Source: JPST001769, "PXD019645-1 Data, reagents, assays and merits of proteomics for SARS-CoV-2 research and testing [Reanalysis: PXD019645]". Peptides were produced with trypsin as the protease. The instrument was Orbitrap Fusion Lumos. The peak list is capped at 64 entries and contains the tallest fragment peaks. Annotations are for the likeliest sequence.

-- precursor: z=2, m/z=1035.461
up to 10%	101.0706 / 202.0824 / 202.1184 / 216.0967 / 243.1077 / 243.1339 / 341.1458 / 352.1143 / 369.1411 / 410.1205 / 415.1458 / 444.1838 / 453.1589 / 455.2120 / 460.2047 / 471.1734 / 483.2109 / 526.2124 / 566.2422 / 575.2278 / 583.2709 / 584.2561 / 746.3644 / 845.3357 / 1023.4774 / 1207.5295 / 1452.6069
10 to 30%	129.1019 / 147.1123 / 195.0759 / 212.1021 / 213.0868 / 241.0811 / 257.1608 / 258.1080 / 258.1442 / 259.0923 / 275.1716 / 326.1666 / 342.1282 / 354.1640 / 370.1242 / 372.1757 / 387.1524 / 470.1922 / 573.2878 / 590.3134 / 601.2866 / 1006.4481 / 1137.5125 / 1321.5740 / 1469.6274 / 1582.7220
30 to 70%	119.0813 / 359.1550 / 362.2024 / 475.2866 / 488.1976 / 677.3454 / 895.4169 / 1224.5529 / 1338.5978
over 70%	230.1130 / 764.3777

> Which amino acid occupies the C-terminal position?
K = lysine.

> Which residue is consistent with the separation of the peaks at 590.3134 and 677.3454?
Taking the difference yields 87.0320, in agreement with serine (S), residue mass 87.0320.

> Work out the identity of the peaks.
y1+ +K (147.1123), y2+ +Q (275.1716), y3+ +S (362.2024), y4+ +L (475.2866), y5+ +D (590.3134), y6+ +S (677.3454), y7+ +S (764.3777), y8+ +M (895.4169), y9+ +Q (1023.4774), y10+ +N (1137.5125), y11+ +S (1224.5529), y12+ +N (1338.5978), y13+ +M (1469.6274), y14+ +L (1582.7220), b2+ +TQ (230.1130), b3+ +E (359.1550), b4+ +E (488.1976), b5+ +L (601.2866), y1-H2O+ (129.1019), y2-H2O+ (257.1608), y2-NH3+ (258.1442), y5-NH3+ (573.2878), y7-H2O+ (746.3644), y9-NH3+ (1006.4481), y11-NH3+ (1207.5295), y12-NH3+ (1321.5740), y13-NH3+ (1452.6069), b2-H2O+ (212.1021), b2-NH3+ (213.0868), b3-H2O+ (341.1458), b3-NH3+ (342.1282), b4-H2O+ (470.1922), b4-NH3+ (471.1734), b5-H2O+ (583.2709), b5-NH3+ (584.2561), a2+ (202.1184), a4+ (460.2047), int NS (202.0824), int SQ (216.0967), int EE-H2O (241.0811), int NQ (243.1077), int EL (243.1339), int QE (258.1080), int EE (259.0923), int EEL-H2O (354.1640), int QEE-H2O (369.1411), int EEL (372.1757), int QEE (387.1524), int NSNQ (444.1838), Imm-Q (101.0706)

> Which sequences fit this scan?
TQEELMNSNQMSSDLSQK
Conf.: very strong, 99%

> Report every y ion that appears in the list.
y1, y2, y3, y4, y5, y6, y7, y8, y9, y10, y11, y12, y13 and y14.

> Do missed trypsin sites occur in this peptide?
Zero missed sites.

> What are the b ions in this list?
b2, b3, b4 and b5.

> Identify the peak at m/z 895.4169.
The ion y8+ gives the peak at m/z 895.4169; it corresponds to the last 8 residues (MSSDLSQK), charge 1+.